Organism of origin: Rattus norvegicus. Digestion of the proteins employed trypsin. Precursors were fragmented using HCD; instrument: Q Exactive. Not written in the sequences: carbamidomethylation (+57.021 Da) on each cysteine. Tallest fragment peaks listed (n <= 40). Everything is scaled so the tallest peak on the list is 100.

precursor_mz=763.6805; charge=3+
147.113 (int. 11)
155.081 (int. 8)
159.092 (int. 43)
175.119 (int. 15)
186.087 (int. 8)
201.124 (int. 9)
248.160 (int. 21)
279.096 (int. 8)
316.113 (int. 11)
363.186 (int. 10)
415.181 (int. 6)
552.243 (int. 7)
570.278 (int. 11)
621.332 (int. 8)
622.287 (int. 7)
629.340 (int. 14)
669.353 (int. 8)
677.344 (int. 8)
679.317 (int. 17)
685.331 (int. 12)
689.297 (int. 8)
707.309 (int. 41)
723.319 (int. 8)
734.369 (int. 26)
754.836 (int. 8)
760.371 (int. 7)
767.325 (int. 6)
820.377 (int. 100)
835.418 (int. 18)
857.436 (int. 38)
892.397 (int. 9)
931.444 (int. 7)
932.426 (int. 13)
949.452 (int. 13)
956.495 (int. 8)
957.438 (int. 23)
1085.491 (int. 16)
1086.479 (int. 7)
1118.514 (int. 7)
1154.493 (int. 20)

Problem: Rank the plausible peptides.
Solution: YDNEKIEFDWNTGTNVDTK (firm)

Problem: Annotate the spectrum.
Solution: y1 = 147.113 | imm(W) = 159.092 | y2 = 248.160 | b2 = 279.096 | y3 = 363.186 | y6 = 677.344 | y7 = 734.369 | y13-H2O^2 = 754.836 | y14^2 = 820.377 | y8 = 835.418 | b7 = 892.397 | y9-H2O = 931.444 | y9-NH3 = 932.426 | y9 = 949.452 | y10-NH3 = 1118.514 | b9 = 1154.493

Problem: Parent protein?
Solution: Apolipoprotein B-100 (Apob, Q7TMA5), residues 1157 to 1175.